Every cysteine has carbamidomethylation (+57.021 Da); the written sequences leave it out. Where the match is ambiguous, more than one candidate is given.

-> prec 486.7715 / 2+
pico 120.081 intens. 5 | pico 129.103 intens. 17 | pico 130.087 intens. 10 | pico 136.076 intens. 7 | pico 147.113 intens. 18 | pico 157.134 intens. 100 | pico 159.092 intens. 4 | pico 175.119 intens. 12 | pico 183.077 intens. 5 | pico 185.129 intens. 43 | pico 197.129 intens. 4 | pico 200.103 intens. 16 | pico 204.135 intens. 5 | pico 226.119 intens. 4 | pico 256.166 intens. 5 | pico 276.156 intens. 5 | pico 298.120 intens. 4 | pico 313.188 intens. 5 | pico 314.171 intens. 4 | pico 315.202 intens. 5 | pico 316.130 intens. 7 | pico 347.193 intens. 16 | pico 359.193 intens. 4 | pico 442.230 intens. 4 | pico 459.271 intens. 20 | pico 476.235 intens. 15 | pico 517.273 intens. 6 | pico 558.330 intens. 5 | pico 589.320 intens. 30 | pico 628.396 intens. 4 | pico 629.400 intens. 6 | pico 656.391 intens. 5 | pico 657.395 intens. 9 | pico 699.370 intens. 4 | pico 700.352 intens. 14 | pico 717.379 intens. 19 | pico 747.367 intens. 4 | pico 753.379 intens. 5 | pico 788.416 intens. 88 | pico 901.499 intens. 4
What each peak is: 147.113 [y1 +K] | 276.156 [y2 +E] | 347.193 [y3 +A] | 476.235 [y4 +E] | 589.320 [y5 +L] | 717.379 [y6 +Q] | 359.193 [y6^2] | 788.416 [y7 +A] | 901.499 [y8 +L] | 185.129 [b2 +AL] | 256.166 [b3 +A] | 129.103 [y1-H2O] | 130.087 [y1-NH3] | 699.370 [y6-H2O] | 700.352 [y6-NH3] | 157.134 [a2] | 200.103 [internal AQ] | 313.188 [internal LAQ] | 314.171 [internal LEA] | 442.230 [internal AQLE]
Ranked matches:
  ALAQLEAEK (confidence 99%)
PTMs: none; Formula: C42H73N11O15; Precursor error: -0.3 ppm; Matched intensity: 77%; Cleavages seen: 8 of 8; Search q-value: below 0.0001; Stretches of unproven order: none

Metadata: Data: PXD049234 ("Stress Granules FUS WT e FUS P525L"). The sample originates from Homo sapiens. Sample details: material: stress granule immunoprecipitate; genotype: FUS P525L; treatment: anti-GFP pull-down (GFP-G3BP1); stress: sodium arsenite 0.5 mM. Protease: trypsin. Peptides were fragmented with HCD and the spectra were recorded on Orbitrap Exploris 480.